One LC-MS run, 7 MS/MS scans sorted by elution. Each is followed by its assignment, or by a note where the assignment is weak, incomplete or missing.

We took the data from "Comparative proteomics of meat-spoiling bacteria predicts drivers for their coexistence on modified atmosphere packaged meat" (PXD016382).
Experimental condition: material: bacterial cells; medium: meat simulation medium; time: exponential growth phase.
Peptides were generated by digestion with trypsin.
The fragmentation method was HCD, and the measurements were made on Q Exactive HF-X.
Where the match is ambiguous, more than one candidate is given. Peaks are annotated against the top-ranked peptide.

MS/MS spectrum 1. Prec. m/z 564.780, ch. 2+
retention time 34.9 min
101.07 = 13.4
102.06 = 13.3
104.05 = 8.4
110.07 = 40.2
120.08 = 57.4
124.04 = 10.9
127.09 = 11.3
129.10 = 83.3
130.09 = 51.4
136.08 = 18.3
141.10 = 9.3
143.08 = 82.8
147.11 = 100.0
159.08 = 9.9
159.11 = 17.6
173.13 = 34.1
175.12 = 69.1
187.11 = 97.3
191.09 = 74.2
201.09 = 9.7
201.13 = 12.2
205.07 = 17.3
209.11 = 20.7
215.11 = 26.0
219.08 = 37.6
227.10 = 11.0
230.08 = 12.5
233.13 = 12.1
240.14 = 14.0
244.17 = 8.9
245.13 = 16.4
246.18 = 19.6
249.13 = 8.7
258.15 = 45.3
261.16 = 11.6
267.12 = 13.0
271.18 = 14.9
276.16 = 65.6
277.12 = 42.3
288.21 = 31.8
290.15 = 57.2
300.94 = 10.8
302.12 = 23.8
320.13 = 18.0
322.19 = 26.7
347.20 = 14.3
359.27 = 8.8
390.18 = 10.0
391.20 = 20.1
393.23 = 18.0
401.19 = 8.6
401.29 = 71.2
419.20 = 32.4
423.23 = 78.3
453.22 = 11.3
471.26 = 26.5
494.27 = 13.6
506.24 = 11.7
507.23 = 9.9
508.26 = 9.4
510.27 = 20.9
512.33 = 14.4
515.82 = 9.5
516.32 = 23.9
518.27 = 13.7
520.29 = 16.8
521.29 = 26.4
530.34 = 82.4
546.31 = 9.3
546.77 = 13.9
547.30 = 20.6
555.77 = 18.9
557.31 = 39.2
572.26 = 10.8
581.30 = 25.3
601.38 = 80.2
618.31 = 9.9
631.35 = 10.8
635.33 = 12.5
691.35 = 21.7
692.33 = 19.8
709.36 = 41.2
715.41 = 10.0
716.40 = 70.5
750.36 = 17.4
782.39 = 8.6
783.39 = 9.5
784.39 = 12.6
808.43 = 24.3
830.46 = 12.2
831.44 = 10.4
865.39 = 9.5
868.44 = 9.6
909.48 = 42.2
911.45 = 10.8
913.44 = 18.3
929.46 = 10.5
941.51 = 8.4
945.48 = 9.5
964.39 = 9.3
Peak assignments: y1 at 147.11, y2 at 276.16, y3 at 347.20, y4 at 510.27, y5 at 581.30, y6 at 709.36, y7 at 808.43, y8 at 909.48, b2 at 219.08, b3 at 320.13, b4 at 419.20, y1-H2O at 129.10, y1-NH3 at 130.09, y2-H2O at 258.15, y6-H2O at 691.35, y6-NH3 at 692.33, b3-H2O at 302.12, b4-H2O at 401.19, a2 at 191.09, a4 at 391.20, imm. Q at 101.07, imm. E at 102.06, imm. M at 104.05, imm. Y at 136.08
Putative peptide: SMTVQAYAEK isolated at M+1
Assignment confidence: almost certain
Next best: none in contention
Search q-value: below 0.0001
Source protein: GTP cyclohydrolase 1 type 2 homolog (KII88_06235, A0AB35G0B5)
Location: 145-154

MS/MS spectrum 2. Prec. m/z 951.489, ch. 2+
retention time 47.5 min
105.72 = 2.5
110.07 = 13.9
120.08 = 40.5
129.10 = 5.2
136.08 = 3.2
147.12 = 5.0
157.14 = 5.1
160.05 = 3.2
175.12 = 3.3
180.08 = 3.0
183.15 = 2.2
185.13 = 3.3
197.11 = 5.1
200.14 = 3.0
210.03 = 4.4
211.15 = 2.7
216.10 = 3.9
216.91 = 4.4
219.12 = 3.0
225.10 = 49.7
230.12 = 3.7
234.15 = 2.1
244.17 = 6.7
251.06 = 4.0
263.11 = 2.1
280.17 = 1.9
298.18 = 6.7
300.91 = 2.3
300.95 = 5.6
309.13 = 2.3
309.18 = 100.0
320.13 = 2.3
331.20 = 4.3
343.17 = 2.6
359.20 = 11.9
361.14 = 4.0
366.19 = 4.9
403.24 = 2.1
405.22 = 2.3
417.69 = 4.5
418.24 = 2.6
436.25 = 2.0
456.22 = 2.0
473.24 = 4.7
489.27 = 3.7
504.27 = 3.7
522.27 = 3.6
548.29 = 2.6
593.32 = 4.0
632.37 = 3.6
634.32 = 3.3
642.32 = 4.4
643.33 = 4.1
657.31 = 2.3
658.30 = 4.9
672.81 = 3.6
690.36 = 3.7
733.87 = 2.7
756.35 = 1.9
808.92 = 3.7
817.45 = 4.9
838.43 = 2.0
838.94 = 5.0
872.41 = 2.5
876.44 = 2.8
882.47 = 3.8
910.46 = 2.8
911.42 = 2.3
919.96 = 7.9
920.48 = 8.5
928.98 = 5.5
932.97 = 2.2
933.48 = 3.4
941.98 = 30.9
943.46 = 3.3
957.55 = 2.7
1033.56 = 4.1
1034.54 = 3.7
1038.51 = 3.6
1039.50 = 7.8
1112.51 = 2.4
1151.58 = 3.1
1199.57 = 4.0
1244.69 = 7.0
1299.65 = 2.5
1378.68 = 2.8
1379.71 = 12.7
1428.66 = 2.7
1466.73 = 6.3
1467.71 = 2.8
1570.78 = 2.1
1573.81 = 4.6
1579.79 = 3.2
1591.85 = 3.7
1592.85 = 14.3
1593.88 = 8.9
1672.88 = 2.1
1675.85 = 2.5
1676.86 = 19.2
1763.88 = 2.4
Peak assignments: y1 at 147.12, y2 at 244.17, y3 at 331.20, y6 at 634.32, y8 at 876.44, y12 at 1378.68, y15 at 1675.85, y15²⁺ at 838.43, b2 at 225.10, b5 at 522.27, b8 at 911.42, b8²⁺ at 456.22, y1-H2O at 129.10, b5-H2O at 504.27, a2 at 197.11, p-NH3²⁺ at 941.98, imm. H at 110.07, imm. Y at 136.08, y15 iso1 at 1676.86
Putative peptide: HSPLSPYELELSTDSPK isolated at M+2
Assignment confidence: almost certain
Next best: none in contention
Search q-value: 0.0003
Source protein: GntR family transcriptional regulator (KIJ07_03270, A0ABS7V326)
Location: 128-144

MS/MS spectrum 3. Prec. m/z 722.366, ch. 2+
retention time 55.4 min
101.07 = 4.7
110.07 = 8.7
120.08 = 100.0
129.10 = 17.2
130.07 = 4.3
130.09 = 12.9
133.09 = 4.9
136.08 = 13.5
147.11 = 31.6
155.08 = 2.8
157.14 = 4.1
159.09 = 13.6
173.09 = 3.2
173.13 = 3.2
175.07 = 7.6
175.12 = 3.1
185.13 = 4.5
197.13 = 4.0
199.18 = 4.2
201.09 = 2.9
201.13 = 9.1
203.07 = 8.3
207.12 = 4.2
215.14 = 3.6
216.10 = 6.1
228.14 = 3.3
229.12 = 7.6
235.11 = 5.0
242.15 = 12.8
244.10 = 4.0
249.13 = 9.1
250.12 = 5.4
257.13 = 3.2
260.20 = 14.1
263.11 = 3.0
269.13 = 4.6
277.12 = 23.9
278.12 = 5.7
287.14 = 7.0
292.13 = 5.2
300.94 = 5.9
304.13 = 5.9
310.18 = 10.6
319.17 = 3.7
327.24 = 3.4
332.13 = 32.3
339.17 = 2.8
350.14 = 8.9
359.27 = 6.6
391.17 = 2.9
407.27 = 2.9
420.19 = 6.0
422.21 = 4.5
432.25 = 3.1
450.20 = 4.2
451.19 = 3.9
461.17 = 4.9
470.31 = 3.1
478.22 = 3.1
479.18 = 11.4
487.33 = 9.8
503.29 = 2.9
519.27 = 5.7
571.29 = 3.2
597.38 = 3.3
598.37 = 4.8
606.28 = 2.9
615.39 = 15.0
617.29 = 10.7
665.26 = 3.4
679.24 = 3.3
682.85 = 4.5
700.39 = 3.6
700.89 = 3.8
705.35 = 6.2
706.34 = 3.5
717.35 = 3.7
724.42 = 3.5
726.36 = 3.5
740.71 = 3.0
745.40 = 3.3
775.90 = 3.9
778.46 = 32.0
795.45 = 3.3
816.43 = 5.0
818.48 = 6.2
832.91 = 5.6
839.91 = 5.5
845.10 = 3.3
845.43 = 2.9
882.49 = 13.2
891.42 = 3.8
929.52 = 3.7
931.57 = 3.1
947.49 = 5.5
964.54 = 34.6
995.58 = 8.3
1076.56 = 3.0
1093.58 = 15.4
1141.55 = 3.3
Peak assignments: y1 at 147.11, y2 at 260.20, y3 at 359.27, y4 at 487.33, y5 at 615.39, y6 at 778.46, y7 at 964.54, y8 at 1093.58, b2 at 203.07, b3 at 350.14, b4 at 479.18, y1-H2O at 129.10, y1-NH3 at 130.09, y4-NH3 at 470.31, y5-NH3 at 598.37, y8-NH3 at 1076.56, b3-H2O at 332.13, b4-H2O at 461.17, a2 at 175.07, a4 at 451.19, SF-CO internal at 207.12, QV internal at 228.14, SF internal at 235.11, FE-CO internal at 249.13, QQ internal at 257.13, FE internal at 277.12, YQ internal at 292.13, YQQ internal at 420.19, WYQ internal at 478.22, YQQV internal at 519.27, WYQQ internal at 606.28, imm. Q at 101.07, imm. F at 120.08, imm. Y at 136.08, imm. W at 159.09
Putative peptide: DSFEWYQQVIK isolated at M+1
Assignment confidence: almost certain
Next best: none in contention
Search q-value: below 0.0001
Source protein: Glycoside hydrolase family 1 protein (KIJ07_00780, A0ABS7V1M9)
Location: 468-478

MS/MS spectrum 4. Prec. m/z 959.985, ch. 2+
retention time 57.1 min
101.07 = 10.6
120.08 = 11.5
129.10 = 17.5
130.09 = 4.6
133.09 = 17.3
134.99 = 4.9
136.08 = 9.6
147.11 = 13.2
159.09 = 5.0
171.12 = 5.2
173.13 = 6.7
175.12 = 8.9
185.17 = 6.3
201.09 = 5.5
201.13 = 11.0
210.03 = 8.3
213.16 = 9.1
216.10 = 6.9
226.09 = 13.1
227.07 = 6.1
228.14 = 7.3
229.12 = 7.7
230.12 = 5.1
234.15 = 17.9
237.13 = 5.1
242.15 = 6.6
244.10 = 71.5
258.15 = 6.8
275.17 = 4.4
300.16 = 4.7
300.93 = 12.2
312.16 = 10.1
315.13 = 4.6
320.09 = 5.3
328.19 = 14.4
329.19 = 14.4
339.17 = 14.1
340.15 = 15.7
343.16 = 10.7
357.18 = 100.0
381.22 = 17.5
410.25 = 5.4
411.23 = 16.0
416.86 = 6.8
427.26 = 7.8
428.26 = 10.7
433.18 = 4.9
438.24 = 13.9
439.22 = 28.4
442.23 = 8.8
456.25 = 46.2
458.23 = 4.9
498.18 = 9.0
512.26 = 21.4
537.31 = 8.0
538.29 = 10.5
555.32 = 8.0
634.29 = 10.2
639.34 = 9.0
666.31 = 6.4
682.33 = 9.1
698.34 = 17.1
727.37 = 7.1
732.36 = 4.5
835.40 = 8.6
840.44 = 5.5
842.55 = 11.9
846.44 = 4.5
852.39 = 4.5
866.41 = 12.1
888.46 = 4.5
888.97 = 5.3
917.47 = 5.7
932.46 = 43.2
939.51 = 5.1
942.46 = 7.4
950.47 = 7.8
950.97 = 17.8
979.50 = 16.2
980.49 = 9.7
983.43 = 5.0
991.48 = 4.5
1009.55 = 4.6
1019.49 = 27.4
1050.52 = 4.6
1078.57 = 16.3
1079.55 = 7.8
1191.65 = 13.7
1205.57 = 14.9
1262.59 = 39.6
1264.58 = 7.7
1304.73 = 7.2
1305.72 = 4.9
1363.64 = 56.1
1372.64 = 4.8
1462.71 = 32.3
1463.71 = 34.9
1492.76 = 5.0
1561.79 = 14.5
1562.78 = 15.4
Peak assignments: y1 at 147.11, y2 at 234.15, y3 at 381.22, y4 at 512.26, y5 at 698.34, y6 at 835.40, y7 at 932.46, y8 at 1019.49, y9 at 1205.57, y10 at 1262.59, y11 at 1363.64, y11²⁺ at 682.33, y12 at 1462.71, y13 at 1561.79, b2 at 244.10, b3 at 357.18, b4 at 456.25, b5 at 555.32, y1-H2O at 129.10, y1-NH3 at 130.09, b2-H2O at 226.09, b2-NH3 at 227.07, b3-H2O at 339.17, b3-NH3 at 340.15, b4-H2O at 438.24, b4-NH3 at 439.22, b5-H2O at 537.31, b5-NH3 at 538.29, b6-NH3 at 639.34, a1 at 101.07, a2 at 216.10, a3 at 329.19, p-H2O²⁺ at 950.47, p-NH3²⁺ at 950.97, VT-CO internal at 173.13, IV-CO internal at 185.17, VT internal at 201.13, IV internal at 213.16, DI internal at 229.12, VTG internal at 258.15, DIV internal at 328.19, DIVV internal at 427.26, imm. F at 120.08, imm. W at 159.09, y12 iso1 at 1463.71
Putative peptide: QDIVVTGWSPHWMFSK isolated at M+1
Assignment confidence: almost certain
Next best: none in contention
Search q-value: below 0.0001

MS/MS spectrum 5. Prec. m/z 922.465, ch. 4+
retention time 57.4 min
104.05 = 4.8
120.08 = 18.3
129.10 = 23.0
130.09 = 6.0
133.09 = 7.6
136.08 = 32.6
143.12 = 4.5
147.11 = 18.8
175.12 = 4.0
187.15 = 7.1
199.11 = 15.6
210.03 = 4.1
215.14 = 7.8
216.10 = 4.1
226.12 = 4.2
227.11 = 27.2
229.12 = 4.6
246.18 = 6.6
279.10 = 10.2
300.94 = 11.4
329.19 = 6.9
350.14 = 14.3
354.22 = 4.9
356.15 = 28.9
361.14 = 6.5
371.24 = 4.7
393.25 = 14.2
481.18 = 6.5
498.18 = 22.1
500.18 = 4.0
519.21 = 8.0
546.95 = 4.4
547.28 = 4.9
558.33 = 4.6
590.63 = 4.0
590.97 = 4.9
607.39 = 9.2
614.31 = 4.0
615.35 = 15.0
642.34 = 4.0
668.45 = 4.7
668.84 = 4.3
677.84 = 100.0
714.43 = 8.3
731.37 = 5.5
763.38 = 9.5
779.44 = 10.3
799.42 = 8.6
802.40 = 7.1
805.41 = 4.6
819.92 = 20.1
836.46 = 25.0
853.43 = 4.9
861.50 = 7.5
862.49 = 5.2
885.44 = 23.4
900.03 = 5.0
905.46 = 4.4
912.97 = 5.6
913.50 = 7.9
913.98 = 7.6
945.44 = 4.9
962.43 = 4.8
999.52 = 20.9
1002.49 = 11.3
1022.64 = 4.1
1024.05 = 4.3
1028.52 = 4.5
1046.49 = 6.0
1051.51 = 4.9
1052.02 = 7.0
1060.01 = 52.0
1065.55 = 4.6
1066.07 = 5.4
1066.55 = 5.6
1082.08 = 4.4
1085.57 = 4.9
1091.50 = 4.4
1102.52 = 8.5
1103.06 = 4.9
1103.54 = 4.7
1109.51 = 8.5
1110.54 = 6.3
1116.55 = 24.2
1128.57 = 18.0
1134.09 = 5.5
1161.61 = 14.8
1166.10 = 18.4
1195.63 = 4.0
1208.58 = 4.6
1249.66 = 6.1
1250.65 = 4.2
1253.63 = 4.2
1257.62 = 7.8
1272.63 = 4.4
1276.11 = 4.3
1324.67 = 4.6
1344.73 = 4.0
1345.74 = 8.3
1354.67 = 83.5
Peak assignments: y1 at 147.11, y2 at 246.18, y3 at 393.25, y5 at 607.39, y7 at 779.44, y8 at 836.46, y9 at 999.52, y10 at 1128.57, y11 at 1257.62, y12 at 1354.67, y12²⁺ at 677.84, b2 at 229.12, b14²⁺ at 763.38, b15²⁺ at 819.92, b15³⁺ at 546.95, b16²⁺ at 885.44, b16³⁺ at 590.63, b17³⁺ at 614.31, b18²⁺ at 1002.49, b19²⁺ at 1060.01, b20²⁺ at 1116.55, b21²⁺ at 1166.10, y1-H2O at 129.10, y1-NH3 at 130.09, y12-H2O²⁺ at 668.84, TI-CO internal at 187.15, PE-CO internal at 199.11, TI internal at 215.14, PGA internal at 226.12, PE internal at 227.11, YD internal at 279.10, AYD internal at 350.14, KPGA internal at 354.22, PEE internal at 356.15, MAYD internal at 481.18, imm. M at 104.05, imm. F at 120.08, imm. Y at 136.08, b15³⁺ iso1 at 547.28, b16³⁺ iso1 at 590.97
Putative peptide: IDKPGAKPDDVM(+15.99)NQLMAYDLVPEEYGGDTIFVK isolated at M+2
Assignment confidence: more likely than not
Next best: IDKP(+15.99)GAKPDDVMNQLMAYDLVPEEYGGDTIFVK isolated at M+2 - less likely

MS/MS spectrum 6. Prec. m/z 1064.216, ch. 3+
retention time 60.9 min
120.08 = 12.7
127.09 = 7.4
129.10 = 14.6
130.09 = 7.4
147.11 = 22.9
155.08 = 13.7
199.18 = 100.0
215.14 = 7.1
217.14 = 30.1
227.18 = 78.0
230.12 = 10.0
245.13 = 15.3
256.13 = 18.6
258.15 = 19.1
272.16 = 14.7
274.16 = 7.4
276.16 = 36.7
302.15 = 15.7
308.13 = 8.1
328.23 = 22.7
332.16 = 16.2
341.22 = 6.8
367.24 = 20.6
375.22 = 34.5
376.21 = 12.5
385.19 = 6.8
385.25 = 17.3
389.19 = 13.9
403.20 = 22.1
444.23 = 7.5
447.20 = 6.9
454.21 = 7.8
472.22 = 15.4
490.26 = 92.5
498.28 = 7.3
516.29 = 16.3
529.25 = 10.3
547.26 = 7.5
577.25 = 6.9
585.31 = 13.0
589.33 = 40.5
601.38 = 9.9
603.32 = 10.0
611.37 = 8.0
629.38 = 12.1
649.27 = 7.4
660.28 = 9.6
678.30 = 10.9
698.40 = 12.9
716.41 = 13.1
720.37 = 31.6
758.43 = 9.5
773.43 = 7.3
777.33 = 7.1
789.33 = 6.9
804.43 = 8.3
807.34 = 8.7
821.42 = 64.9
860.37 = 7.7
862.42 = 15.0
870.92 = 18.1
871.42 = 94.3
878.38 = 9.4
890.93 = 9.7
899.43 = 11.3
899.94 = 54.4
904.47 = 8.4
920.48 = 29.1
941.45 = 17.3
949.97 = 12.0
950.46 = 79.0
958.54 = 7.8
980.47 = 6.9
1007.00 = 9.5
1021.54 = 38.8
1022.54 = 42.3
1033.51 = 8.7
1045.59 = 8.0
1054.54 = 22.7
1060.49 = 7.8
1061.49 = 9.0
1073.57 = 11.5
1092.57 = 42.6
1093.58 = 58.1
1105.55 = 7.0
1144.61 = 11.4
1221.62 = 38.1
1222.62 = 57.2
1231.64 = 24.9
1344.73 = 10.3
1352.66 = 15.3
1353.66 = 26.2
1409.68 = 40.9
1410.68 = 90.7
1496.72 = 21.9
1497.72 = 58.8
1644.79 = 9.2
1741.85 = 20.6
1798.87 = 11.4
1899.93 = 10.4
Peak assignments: y6 at 758.43, y8 at 958.54, y9 at 1073.57, y10 at 1144.61, y11 at 1231.64, y12 at 1344.73, y19²⁺ at 1105.55, b2 at 230.12, b9 at 1093.58, b12 at 1497.72, b5-NH3 at 585.31, b10-H2O at 1222.62, imm. F at 120.08
Putative peptide: TQFKPSQYIFQEGQYLSADTVNNLLER isolated at M+1
Assignment confidence: highly likely
Next best: none in contention
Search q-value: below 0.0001
Source protein: CamS family sex pheromone protein (KII88_06950, A0AB35G0G3)
Location: 94-120

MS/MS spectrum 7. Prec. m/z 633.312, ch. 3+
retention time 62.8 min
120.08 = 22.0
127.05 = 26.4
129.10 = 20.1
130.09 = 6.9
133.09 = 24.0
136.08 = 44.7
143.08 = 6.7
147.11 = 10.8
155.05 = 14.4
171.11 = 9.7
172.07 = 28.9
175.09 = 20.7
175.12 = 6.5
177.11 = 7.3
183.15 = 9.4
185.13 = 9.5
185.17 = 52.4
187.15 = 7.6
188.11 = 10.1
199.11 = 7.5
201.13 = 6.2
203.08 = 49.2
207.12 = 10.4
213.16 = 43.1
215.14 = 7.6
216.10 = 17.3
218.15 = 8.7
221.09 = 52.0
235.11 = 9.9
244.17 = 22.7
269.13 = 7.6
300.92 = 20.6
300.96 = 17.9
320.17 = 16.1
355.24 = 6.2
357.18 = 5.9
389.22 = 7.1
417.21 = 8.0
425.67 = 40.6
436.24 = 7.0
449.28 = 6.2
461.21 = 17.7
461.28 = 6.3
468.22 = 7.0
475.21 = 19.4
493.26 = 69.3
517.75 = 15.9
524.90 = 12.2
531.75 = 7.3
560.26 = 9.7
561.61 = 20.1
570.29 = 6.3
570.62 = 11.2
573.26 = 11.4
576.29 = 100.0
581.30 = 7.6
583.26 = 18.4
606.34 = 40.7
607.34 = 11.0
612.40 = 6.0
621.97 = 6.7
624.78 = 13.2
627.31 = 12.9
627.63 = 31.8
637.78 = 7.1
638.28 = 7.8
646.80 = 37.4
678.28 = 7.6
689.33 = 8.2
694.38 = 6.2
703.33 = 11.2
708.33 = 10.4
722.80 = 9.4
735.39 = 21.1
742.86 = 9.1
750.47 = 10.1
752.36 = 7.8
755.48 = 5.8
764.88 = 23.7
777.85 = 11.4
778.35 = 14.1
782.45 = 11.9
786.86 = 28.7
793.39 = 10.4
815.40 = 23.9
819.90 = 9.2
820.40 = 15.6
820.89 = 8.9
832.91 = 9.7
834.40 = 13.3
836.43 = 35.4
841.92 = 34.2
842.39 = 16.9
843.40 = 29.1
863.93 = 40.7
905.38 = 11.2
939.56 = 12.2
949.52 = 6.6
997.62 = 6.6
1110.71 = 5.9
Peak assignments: y1 at 175.12, y4 at 436.24, y5 at 493.26, y6 at 606.34, y7 at 735.39, y8 at 836.43, y9 at 949.52, y13²⁺ at 708.33, y14²⁺ at 764.88, y15²⁺ at 815.40, y16²⁺ at 863.93, y16³⁺ at 576.29, b2 at 172.07, b3 at 269.13, b2-NH3 at 155.05, p-H2O³⁺ at 627.31, p-NH3³⁺ at 627.63, ELGG internal at 357.18, imm. F at 120.08
Putative peptide: GNPTLEAEVITELGGFGR with a calcium ion in place of two protons (+37.947 Da) (unlocalised)
Assignment confidence: highly likely
Next best: none in contention